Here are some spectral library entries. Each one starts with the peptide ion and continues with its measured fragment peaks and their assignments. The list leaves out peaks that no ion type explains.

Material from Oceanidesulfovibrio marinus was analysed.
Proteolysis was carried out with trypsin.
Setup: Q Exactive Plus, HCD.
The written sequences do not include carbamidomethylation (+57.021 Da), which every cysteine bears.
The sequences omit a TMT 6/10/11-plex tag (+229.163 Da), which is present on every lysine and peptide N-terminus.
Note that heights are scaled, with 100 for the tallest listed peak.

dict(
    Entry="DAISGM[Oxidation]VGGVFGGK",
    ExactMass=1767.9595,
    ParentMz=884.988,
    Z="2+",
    MZ=[120.081, 230.170, 345.197, 376.275, 416.233, 433.298, 490.319, 501.323, 529.318, 616.352, 637.387, 673.370, 793.477, 820.406, 850.502, 852.988, 875.983, 876.487, 949.570, 1176.655, 1240.658, 1241.668],
    intensity=[5, 20, 8, 12, 9, 3, 6, 2, 15, 5, 7, 4, 2, 3, 6, 100, 2, 4, 3, 5, 2, 2],
    ion=["imm. F", "cleaved tag", "b1", "y1", "b2", "y2", "y3", "a3", "b3", "b4", "y4", "b5", "y6", "b6", "y7", "precursor-CH4SO++", "precursor-H2O++", "precursor-H2O++ 13C", "y8", "y11-CH4SO", "y11", "y11 13C"]
)
Probability: 99%

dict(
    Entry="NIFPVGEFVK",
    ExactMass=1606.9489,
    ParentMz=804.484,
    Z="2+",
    MZ=[120.081, 230.170, 344.213, 376.275, 429.302, 457.296, 475.344, 604.365, 622.412, 795.970, 800.486, 808.475, 986.552, 1004.597, 1151.665],
    intensity=[10, 89, 59, 100, 32, 74, 13, 79, 19, 18, 9, 21, 10, 73, 29],
    ion=["imm. F", "cleaved tag", "b1", "y1", "a2", "b2", "y2", "b3", "y3", "precursor-NH3++", "b5", "y5", "b7", "y7", "y8"]
)
Probability: 99%

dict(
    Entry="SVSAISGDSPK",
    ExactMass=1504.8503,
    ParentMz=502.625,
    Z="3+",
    MZ=[230.170, 237.168, 260.087, 280.684, 329.192, 347.119, 376.275, 416.270, 473.328, 485.291, 546.344, 556.329, 560.360, 574.339, 687.423, 732.408, 774.456, 801.428, 819.441, 946.503],
    intensity=[25, 57, 27, 10, 7, 8, 44, 8, 100, 8, 9, 11, 23, 99, 39, 9, 8, 7, 10, 9],
    ion=["cleaved tag", "y2++", "int(SGD)", "y3++", "y4-H2O++", "int(SGDS)", "y1", "b2", "y2", "b3-H2O", "a4", "b4-H2O", "y3", "b4", "b5", "y5", "b6", "y6-H2O", "y6", "b8"]
)
Probability: 99%